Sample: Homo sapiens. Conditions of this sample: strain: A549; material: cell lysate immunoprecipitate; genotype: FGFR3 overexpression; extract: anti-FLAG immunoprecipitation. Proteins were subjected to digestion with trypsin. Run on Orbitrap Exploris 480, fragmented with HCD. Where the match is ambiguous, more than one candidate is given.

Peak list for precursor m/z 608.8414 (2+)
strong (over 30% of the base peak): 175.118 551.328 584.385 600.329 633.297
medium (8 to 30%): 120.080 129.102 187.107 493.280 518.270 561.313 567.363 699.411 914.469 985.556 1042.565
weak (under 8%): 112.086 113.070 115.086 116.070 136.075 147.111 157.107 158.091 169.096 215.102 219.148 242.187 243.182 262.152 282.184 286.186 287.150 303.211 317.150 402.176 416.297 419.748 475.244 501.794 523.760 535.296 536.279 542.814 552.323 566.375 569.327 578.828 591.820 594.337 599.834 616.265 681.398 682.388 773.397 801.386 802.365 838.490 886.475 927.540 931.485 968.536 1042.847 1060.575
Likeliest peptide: DVFRDPALKR, probability 99%
Formula: C54H89N17O15
Theoretical neutral mass: 1215.6724 Da
Mass error: -3.4 ppm
Measured neutral mass: 1215.668 Da
Fragment matches:
| m/z | ion |
|---|---|
| 112.086 | imm R-NH3 |
| 120.080 | imm F |
| 157.107 | y1-H2O |
| 158.091 | y1-NH3 |
| 169.096 | internal-PA |
| 175.118 | y1 |
| 187.107 | a2 |
| 215.102 | b2 |
| 242.187 | internal-LK |
| 286.186 | y2-NH3 |
| 303.211 | y2 |
| 317.150 | b5 2+ |
| 416.297 | y3 |
| 419.748 | y7-NH3 2+ |
| 493.280 | y8-NH3 2+ |
| 501.794 | y8 2+ |
| 518.270 | b4 |
| 542.814 | y9-NH3 2+ |
| 551.328 | y9 2+ |
| 567.363 | y5-NH3 |
| 584.385 | y5 |
| 599.834 | parent-H2O 2+ |
| 600.329 | parent-NH3 2+ |
| 616.265 | b5-NH3 |
| 633.297 | b5 |
| 681.398 | y6-H2O |
| 682.388 | y6-NH3 |
| 699.411 | y6 |
| 801.386 | b7 |
| 838.490 | y7-NH3 |
| 886.475 | a8 |
| 914.469 | b8 |
| 985.556 | y8-NH3 |
| 1042.565 | b9 |